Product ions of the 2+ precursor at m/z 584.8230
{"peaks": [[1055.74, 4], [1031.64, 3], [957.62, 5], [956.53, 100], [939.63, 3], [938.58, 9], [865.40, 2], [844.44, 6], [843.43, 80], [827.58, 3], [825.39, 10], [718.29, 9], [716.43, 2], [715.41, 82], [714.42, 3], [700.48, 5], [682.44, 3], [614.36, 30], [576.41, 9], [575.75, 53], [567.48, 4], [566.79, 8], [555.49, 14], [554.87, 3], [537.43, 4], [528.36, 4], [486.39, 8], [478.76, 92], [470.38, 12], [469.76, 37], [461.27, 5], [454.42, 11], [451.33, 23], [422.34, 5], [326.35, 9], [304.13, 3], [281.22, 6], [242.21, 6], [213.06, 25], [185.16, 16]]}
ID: LVIQTYFER [0.99]
Explained intensity: 88% | Cleavages seen: 7 of 8 | From protein: 5-methyltetrahydropteroyltriglutamate--homocysteine methyltransferase (metE, A6QE38) | Species: Staphylococcus aureus | Residues whose order the peaks leave open: E8-R9
Marked peaks: 185.16 is a2 | 213.06 is b2 | 304.13 is y2 | 326.35 is b3 | 422.34 is y6^2 | 451.33 is y3 | 454.42 is b4 | 469.76 is y7-H2O^2 | 478.76 is y7^2 | 528.36 is y8^2 | 537.43 is b5-H2O | 555.49 is b5 | 575.75 is prec-H2O^2 | 614.36 is y4 | 700.48 is b6-H2O | 715.41 is y5 | 716.43 is y5+i | 825.39 is y6-H2O | 843.43 is y6 | 844.44 is y6+i | 865.40 is b7 | 938.58 is y7-H2O | 939.63 is y7-H2O+i | 956.53 is y7 | 957.62 is y7+i | 1055.74 is y8

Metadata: The sample is from Staphylococcus aureus subsp. aureus str. Newman. Proteolytic enzyme: trypsin. Frag. method: CID. Fragment m/z values are accurate only to about 0.5.